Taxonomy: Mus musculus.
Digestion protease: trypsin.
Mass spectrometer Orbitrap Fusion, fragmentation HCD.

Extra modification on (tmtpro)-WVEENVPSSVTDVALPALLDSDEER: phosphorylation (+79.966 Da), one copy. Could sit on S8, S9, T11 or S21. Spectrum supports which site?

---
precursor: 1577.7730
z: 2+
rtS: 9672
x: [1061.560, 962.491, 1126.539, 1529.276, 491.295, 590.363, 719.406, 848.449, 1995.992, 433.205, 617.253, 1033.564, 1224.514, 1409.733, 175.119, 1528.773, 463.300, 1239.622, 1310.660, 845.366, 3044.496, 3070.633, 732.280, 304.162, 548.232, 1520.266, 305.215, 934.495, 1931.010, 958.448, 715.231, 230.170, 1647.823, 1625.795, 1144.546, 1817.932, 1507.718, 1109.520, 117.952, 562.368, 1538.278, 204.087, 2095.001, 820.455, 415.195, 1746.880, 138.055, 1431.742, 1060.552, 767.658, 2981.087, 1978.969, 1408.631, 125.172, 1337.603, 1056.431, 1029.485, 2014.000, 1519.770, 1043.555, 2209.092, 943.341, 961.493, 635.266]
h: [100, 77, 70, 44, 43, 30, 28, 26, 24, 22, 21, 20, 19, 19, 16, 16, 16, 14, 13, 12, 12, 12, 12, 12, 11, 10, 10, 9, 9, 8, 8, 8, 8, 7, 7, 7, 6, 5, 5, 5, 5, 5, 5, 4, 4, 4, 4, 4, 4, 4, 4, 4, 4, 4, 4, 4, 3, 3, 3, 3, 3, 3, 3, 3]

The modified residue is S21: (tmtpro)-WVEENVPSSVTDVALPALLDS(ph)DEER. y5 at 715.231, y10 at 1224.514 and b15 at 1931.010: consistent with S21, not with T11. S21, not S9, is consistent with y5 at 715.231, y10 at 1224.514 and b15 at 1931.010. It is S21, and not S8, that fits y5 at 715.231, y10 at 1224.514 and b15 at 1931.010.

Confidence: 99%
Fragment assignments: 175.119 y1 | 304.162 y2 | 305.215 whole tag | 415.195 y3-18 | 433.205 y3 | 463.300 a1 | 491.295 b1 | 548.232 y4 | 562.368 a2 | 590.363 b2 | 617.253 y5-98 | 715.231 y5 | 719.406 b3 | 732.280 y6-98 | 820.455 a4 | 845.366 y7-98 | 848.449 b4 | 934.495 a5 | 943.341 y7 | 958.448 y8-98 | 962.491 b5 | 1029.485 y9-98 | 1033.564 a6 | 1043.555 b6-18 | 1056.431 y8 | 1061.560 b6 | 1126.539 y10-98 | 1224.514 y10 | 1239.622 y11-98 | 1310.660 y12-98 | 1337.603 y11 | 1408.631 y12 | 1409.733 y13-98 | 1431.742 b10 | 1507.718 y13 | 1528.773 parent-98^2 | 1529.276 parent-98^2 M+1 | 1625.795 y15-98 | 1647.823 b12 | 1746.880 b13 | 1817.932 b14 | 1931.010 b15 | 1995.992 y19-98 | 2209.092 y21-98